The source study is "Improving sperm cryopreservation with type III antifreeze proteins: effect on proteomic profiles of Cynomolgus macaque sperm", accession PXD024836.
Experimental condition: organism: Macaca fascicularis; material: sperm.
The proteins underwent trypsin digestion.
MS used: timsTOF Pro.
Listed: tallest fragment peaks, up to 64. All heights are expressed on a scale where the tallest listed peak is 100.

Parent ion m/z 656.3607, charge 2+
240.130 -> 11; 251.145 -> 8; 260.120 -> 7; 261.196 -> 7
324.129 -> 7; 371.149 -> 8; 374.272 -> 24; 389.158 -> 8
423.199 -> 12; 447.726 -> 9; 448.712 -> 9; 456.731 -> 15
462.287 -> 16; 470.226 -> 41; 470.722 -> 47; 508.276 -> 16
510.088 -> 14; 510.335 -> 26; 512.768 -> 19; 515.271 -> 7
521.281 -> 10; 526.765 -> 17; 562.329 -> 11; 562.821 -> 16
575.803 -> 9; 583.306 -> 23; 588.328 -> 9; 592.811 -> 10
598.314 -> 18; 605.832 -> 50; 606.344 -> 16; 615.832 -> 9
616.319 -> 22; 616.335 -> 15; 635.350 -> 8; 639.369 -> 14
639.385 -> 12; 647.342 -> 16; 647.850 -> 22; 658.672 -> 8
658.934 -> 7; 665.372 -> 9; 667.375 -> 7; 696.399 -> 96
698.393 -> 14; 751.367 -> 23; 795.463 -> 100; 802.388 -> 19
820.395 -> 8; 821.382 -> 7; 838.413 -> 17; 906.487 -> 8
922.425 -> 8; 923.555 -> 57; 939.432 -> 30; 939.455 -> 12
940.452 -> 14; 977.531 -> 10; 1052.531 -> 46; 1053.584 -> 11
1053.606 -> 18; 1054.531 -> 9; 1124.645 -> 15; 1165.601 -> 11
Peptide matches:
- TSAEKVGEHILK - secure
PTMs: none
Elemental formula: C57H98N16O19
Calculated monoisotopic mass: 1310.7194 Da
Matched intensity: 55%
Bonds covered: 11 of 11
Peptide ends: one end was not made by the enzyme
Order not fixed by the main ion series: none
Peak identities: 795.463 [y7] | 696.399 [y6] | 923.555 [y8] | 605.832 [y11^2] | 1052.531 [b10] | 470.226 [b9^2] | 510.335 [y4] | 583.306 [b11^2] | 647.850 [p-17^2] | 802.388 [b8] | 598.314 [b6-18] | 526.765 [b10^2] | 462.287 [y8^2] | 616.335 [b6] | 940.452 [b9+i] | 639.385 [y5] | 939.455 [b9] | 1165.601 [b11] | 562.329 [y10^2] | 588.328 [a6] | 922.425 [b9-17] | 371.149 [b4-18] | 389.158 [b4] | 324.129 [internal-GEH] | 260.120 [b3]